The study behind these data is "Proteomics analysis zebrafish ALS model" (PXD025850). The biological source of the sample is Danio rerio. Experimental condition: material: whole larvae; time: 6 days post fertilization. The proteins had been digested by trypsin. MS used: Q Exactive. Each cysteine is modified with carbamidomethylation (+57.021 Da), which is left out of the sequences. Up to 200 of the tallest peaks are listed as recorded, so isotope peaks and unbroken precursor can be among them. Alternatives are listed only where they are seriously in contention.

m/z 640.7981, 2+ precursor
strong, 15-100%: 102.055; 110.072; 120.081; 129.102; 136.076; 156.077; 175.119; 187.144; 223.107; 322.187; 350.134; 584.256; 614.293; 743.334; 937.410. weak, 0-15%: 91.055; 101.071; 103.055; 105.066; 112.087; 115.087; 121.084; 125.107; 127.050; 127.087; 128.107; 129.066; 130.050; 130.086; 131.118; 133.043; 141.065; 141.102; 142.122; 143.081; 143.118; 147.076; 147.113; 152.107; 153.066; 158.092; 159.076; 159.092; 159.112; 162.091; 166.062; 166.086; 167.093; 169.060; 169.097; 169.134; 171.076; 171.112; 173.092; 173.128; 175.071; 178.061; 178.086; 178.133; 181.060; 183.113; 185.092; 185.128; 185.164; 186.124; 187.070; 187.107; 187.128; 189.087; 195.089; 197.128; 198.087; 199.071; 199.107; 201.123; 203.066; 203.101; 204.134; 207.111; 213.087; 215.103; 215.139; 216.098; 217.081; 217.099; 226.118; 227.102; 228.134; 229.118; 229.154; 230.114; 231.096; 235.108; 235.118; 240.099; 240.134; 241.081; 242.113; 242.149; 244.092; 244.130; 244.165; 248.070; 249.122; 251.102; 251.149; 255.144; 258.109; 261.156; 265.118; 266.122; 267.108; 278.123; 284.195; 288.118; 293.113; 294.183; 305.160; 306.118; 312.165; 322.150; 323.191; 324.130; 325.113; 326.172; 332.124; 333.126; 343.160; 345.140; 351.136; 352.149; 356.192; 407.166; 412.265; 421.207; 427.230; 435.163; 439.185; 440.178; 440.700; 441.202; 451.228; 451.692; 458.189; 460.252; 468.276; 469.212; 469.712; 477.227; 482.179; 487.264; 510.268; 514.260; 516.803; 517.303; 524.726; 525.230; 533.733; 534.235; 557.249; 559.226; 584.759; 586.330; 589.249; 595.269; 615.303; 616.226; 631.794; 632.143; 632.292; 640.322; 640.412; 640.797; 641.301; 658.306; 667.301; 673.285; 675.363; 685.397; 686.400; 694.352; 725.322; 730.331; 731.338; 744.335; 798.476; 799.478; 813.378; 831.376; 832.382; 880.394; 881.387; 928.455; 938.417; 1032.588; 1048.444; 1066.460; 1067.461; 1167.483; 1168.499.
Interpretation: LTEGHEYEFR
ID confidence: 0.99
Modified residues: none
Elemental formula: C57H81N15O19
Monoisotopic mass: 1279.5833 Da
Error: -1.3 ppm
Matched intensity: 50%
Organism: Danio rerio
Observed mass: 1279.582 Da
Peak identities:
immonium E 102.06
immonium H 110.07
immonium R-NH3 112.09
immonium F 120.08
immonium F+i 121.08
immonium Y 136.08
y1-NH3 158.09
EG-CO internal 159.08
GH-CO internal 167.09
EG-H2O internal 169.06
y1 175.12
EG internal 187.07
a2 187.14
GH internal 195.09
b2-H2O 197.13
TE-CO internal 203.10
TE-H2O internal 213.09
b2 215.14
TE internal 231.10
EY-CO internal 265.12
EY-CO internal+i 266.12
HE internal 267.11
TEG internal 288.12
EY internal 293.11
y2-NH3 305.16
EGH-H2O internal 306.12
y2 322.19
y2+i 323.19
EGH internal 324.13
b3-H2O 326.17
YEF internal 440.18
y6^2 440.70
y6^2+i 441.20
y3 451.23
y7^2 469.21
y7^2+i 469.71
y8-H2O^2 524.73
y8-H2O^2+i 525.23
y8^2 533.73
y8^2+i 534.24
y9^2 584.26
y9^2+i 584.76
y4 614.29
precursor-H2O^2 631.79
precursor-H2O^2+i 632.29
precursor^2 640.80
precursor^2+i 641.30
b6 667.30
y5-H2O 725.32
y5 743.33
y5+i 744.34
y6 880.39
y7 937.41
y7+i 938.42
y8-H2O 1048.44
y8 1066.46
y8+i 1067.46